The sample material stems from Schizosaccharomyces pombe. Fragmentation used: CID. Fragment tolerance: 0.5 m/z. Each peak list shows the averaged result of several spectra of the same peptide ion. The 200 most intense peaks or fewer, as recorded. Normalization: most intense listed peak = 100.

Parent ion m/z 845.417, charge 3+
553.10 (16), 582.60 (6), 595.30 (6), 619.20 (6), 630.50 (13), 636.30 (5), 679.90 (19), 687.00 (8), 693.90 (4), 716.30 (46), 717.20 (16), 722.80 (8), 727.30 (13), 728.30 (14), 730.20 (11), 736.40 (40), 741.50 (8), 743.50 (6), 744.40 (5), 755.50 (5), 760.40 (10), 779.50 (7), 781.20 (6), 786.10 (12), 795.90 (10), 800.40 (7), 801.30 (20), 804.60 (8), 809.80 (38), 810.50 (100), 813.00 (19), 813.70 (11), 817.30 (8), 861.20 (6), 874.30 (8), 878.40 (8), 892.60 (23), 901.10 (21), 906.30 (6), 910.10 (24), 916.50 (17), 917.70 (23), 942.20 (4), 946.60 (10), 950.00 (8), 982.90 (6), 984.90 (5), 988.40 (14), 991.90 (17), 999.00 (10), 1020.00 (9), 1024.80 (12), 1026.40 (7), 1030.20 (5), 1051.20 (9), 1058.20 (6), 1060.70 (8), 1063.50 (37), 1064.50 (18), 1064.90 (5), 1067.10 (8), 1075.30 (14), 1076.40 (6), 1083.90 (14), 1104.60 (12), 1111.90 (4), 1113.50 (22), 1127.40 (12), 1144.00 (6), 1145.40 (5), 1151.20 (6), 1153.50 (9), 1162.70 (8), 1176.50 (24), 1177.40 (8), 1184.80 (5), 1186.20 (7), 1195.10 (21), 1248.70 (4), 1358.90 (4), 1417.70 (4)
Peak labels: y5 = 553.10, y6 +Y = 716.30, y8 +SL = 916.50, y9 +F = 1063.50, y10 +L = 1176.50, y12++ +PV = 687.00, b10++ = 630.50, b11++ +V = 679.90, b12++ +L = 736.40, b13++ +F = 809.80, b15++ +SL = 910.10, b16++ +Y = 991.90, b19++ +SVG = 1113.50, b5-H2O = 636.30, b9-NH3 = 1145.40, b12-H2O++ = 727.30, b15-H2O++ = 901.10, y6 isotope = 717.20, y9 isotope = 1064.50, y10 isotope = 1177.40
Rank 1: SFYQQHEQNPVLFSLYSVGYK
Match confidence: very likely, 90%
Calculated monoisotopic mass: 2533.2278 Da; Intensity explained: 39%; Cleavages seen: 8 of 20; Organism: Schizosaccharomyces pombe; Residues whose order the peaks leave open: S1-N9, S14-L15, S17-G19, Y20-K21